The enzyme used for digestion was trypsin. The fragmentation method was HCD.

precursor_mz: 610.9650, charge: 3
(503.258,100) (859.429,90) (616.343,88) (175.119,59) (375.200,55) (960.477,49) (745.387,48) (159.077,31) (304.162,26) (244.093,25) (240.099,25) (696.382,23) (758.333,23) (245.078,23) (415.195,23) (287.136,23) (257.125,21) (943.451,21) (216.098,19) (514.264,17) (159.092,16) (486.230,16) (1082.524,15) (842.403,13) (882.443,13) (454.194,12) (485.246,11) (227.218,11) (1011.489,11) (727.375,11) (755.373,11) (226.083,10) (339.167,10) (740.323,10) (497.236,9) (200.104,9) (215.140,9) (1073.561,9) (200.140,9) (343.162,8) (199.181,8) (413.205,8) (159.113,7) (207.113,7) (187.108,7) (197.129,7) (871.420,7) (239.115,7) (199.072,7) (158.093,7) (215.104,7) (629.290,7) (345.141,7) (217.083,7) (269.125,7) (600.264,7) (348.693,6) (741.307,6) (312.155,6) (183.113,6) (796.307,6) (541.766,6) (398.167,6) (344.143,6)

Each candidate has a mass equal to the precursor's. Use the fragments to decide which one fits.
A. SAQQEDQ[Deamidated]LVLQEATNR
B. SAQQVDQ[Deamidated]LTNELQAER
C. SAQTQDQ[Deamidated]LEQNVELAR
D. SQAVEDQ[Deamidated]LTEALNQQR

Answer: B, SAQQVDQ[Deamidated]LTNELQAER. Matching the b and y ions to the spectrum gives 4 for A, 16 for B, 3 for C and 3 for D.

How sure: 0.98
Interpreted peaks: 158.093 = y1-NH3+ | 159.077 = b2+ | 175.119 = y1+ | 187.108 = int. VD-CO | 197.129 = int. LT-H2O | 200.104 = int. AQ | 215.104 = int. VD | 215.140 = int. LT | 216.098 = int. TN | 217.083 = int. DQ[Deamidated]-CO | 226.083 = int. NE-H2O | 244.093 = int. NE | 245.078 = int. DQ[Deamidated] | 257.125 = int. QQ | 269.125 = b3-H2O+ | 287.136 = b3+ | 304.162 = y2+ | 343.162 = int. QVD | 344.143 = int. VDQ[Deamidated] | 345.141 = int. TNE | 375.200 = y3+ | 398.167 = b4-NH3+ | 415.195 = b4+ | 485.246 = y4-H2O+ | 486.230 = y4-NH3+ | 497.236 = b5-NH3+ | 503.258 = y4+ | 514.264 = b5+ | 616.343 = y5+ | 629.290 = b6+ | 727.375 = y6-H2O+ | 740.323 = b7-H2O+ | 741.307 = b7-NH3+ | 745.387 = y6+ | 758.333 = b7+ | 842.403 = y7-NH3+ | 859.429 = y7+ | 871.420 = b8+ | 943.451 = y8-NH3+ | 960.477 = y8+ | 1073.561 = y9+